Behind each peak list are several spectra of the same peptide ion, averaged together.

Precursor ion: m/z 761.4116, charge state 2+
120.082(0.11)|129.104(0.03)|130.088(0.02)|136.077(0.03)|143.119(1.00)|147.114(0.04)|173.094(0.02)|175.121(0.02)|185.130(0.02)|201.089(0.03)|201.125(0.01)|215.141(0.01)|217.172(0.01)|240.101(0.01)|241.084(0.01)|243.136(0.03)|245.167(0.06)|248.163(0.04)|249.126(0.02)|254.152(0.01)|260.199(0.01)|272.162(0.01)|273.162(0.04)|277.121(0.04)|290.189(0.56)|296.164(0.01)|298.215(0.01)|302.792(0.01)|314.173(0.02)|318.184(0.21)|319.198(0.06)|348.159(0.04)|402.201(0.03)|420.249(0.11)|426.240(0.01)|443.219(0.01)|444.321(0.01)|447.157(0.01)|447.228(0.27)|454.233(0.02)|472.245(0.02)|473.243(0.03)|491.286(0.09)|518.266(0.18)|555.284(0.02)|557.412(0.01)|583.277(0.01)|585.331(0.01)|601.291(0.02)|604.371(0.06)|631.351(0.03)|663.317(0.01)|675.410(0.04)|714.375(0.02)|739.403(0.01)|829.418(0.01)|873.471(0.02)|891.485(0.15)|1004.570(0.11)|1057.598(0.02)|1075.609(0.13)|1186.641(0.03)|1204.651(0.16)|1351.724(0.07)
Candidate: (cam)-IFEALESALATATK
Confidence: 0.99
Could also be: none close
Chemical formula: C68H112N16O23; Theoretical neutral mass: 1520.8086 Da; Explained intensity: 88%; Source protein: Transcription termination/antitermination protein NusA (nusA, P0AFF6); Protein positions: 23-36; Order taken from the database: E6-S7
Assigned peaks: 120.082 = immonium F, 129.104 = y1-H2O+, 130.088 = y1-NH3+, 143.119 = a1+, 147.114 = y1+, 173.094 = internal-AT, 185.130 = internal-AL, 201.089 = internal-EA, 215.141 = internal-LE-CO, 243.136 = internal-LE, 248.163 = y2+, 249.126 = internal-FE-CO, 254.152 = internal-SAL-H2O, 272.162 = internal-SAL, 277.121 = internal-FE, 290.189 = a2+, 296.164 = internal-EAL-H2O, 314.173 = internal-EAL, 318.184 = b2+, 319.198 = y3+, 348.159 = internal-FEA, 420.249 = y4+, 443.219 = internal-EALE, 447.228 = b3+, 491.286 = y5+, 518.266 = b4+, 604.371 = y6+, 631.351 = b5+, 675.410 = y7+, 829.418 = b7-H2O+, 873.471 = y9-H2O+, 891.485 = y9+, 1004.570 = y10+, 1057.598 = y11-H2O+, 1075.609 = y11+, 1186.641 = y12-H2O+, 1204.651 = y12+, 1351.724 = y13+

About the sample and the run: The origin of the sample is Escherichia coli. MS2 fragmentation method: HCD.